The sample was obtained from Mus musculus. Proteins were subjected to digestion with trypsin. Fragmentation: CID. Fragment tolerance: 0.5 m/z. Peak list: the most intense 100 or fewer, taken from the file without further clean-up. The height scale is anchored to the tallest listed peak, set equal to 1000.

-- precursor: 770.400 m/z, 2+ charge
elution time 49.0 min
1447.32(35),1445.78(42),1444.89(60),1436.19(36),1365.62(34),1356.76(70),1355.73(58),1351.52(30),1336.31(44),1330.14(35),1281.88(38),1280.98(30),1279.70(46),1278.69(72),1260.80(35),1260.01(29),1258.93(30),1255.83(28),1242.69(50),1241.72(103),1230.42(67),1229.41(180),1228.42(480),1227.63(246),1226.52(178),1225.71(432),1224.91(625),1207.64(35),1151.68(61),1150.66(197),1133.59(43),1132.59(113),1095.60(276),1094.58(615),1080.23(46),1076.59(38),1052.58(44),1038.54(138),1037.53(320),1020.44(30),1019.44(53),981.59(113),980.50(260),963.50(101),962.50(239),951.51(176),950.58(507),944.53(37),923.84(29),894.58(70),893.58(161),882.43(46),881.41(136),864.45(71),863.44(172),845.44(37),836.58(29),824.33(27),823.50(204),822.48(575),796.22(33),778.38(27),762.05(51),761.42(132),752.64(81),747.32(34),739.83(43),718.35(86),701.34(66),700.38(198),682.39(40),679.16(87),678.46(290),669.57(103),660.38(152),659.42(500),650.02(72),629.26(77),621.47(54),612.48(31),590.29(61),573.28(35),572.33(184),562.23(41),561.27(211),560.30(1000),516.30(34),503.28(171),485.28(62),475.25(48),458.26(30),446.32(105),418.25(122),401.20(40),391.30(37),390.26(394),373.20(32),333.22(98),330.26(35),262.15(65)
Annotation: 262.15 -> y2+; 333.22 -> y3+; 390.26 -> y4+; 560.30 -> y6+; 659.42 -> y7+; 822.48 -> y8+; 893.58 -> y9+; 950.58 -> y10+; 1037.53 -> y11+; 1094.58 -> y12+; 1241.72 -> y13+; 621.47 -> y13++; 1355.73 -> y15+; 678.46 -> y15++; 446.32 -> b5+; 590.29 -> b7+; 718.35 -> b9+; 881.41 -> b10+; 980.50 -> b11+; 1150.66 -> b13+; 1207.64 -> b14+; 1278.69 -> b15+; 1365.62 -> b16+; 373.20 -> y4-NH3+; 1076.59 -> y12-H2O+; 669.57 -> y15-H2O++; 572.33 -> b7-H2O+; 629.26 -> b8-H2O+; 700.38 -> b9-H2O+; 863.44 -> b10-H2O+; 962.50 -> b11-H2O+; 1132.59 -> b13-H2O+; 418.25 -> a5+; 475.25 -> a6+; 503.28 -> y5+ or b6+; 761.42 -> parent-H2O++; 391.30 -> y4+ 13C; 561.27 -> y6+ 13C; 660.38 -> y7+ 13C; 701.34 -> b9-H2O+ 13C; 823.50 -> y8+ 13C; 864.45 -> b10-H2O+ 13C; 882.43 -> b10+ 13C; 894.58 -> y9+ 13C; 951.51 -> y10+ 13C; 963.50 -> b11-H2O+ 13C; 981.59 -> b11+ 13C; 1038.54 -> y11+ 13C; 1095.60 -> y12+ 13C; 1133.59 -> b13-H2O+ 13C; 1151.68 -> b13+ 13C; 1242.69 -> y13+ 13C; 1279.70 -> b15+ 13C
ID: ALGGFGSGAYVGLGASR
How sure: 99%
Not ruled out: none close
PTMs: none | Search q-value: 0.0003 | Protein match: Keratin, type II cytoskeletal 79 (Krt79, Q8VED5) | Position in protein: 83-99 | Protein's organism: Mus musculus | Stretches of unproven order: A1-L2, G12-L13